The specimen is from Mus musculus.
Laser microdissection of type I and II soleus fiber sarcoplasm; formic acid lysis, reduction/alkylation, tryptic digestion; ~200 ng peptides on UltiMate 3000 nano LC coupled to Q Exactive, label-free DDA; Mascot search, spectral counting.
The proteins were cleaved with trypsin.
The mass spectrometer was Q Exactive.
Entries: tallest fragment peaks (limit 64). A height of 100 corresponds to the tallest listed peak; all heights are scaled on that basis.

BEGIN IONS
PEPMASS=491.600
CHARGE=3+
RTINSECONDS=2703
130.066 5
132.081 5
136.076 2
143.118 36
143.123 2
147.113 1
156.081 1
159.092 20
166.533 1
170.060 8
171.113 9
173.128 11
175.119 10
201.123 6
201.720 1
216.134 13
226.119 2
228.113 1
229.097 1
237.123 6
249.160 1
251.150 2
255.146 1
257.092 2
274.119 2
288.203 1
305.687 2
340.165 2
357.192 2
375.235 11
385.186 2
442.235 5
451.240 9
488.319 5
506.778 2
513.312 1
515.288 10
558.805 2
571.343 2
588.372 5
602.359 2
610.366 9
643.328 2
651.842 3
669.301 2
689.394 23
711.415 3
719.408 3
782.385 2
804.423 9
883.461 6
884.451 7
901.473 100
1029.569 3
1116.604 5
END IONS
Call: AVWSKPDSNLSIR (prob. 0.99)
Chemical formula: C65H105N19O20
Explained intensity: 81%
Bonds covered: 11 of 12
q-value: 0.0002
Peptide ends: one end was not made by the enzyme
Residues whose order the peaks leave open: A1-V2
Labelled peaks: [(143.118, "a2"), (159.092, "W immonium"), (171.113, "b2"), (173.128, "internal LS-CO"), (175.119, "y1"), (201.123, "internal LS"), (216.134, "internal SK"), (274.119, "internal WS"), (288.203, "y2"), (357.192, "b3"), (375.235, "y3"), (442.235, "y8-H2O++"), (451.240, "y8++"), (488.319, "y4"), (506.778, "y9-NH3++"), (515.288, "y9++"), (558.805, "y10++"), (602.359, "y5"), (643.328, "y11-NH3++"), (651.842, "y11++"), (689.394, "y6"), (804.423, "y7"), (883.461, "y8-H2O"), (884.451, "y8-NH3"), (901.473, "y8"), (1029.569, "y9"), (1116.604, "y10")]